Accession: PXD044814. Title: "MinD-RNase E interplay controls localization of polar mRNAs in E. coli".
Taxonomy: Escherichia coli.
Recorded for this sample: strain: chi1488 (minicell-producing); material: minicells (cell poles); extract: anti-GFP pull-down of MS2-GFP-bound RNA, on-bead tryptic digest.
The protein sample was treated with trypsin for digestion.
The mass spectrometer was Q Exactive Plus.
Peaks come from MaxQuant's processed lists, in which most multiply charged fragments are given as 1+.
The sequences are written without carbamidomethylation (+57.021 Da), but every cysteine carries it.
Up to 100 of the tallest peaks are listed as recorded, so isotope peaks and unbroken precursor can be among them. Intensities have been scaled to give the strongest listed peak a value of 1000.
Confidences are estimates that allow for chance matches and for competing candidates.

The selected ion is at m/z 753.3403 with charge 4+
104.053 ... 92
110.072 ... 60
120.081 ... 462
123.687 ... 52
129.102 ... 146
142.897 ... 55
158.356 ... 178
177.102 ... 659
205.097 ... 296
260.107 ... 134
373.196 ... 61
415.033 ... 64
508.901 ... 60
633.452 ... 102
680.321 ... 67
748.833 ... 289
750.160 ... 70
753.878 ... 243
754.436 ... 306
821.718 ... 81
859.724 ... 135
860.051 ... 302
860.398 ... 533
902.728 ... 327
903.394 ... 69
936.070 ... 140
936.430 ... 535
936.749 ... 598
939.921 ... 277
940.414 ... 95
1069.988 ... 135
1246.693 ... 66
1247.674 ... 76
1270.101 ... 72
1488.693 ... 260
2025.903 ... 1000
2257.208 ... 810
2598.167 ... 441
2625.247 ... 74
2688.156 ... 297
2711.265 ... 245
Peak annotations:
y12+ 1488.693
y15++ +CTE 939.921
y16+ +F 2025.903
y17++ +I 1069.988
y21+++ 859.724
y23+++ +TQ 936.070
b2+ +GF 205.097
y22-NH3+ 2688.156
a2+ 177.102
p-H2O++++ 748.833
H immonium 110.072
F immonium 120.081
y21+++ M+1 860.051
ID: GFTQDDAHIFCTEEQIRDEVNGCIR
Probability correct: 0.90
Chemical formula: C125H192N38O45S2; Calculated mass: 3009.3345 Da; Precursor mass error: -0.8 ppm; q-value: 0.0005; Source protein: Threonine--tRNA ligase (thrS, Q8XE27); Residues: 378-402; Precursor neutral mass: 3009.332 Da; Residues the ladder does not order: G1-F2, T3-Q4, D5-H8, C11-E13, E14-R25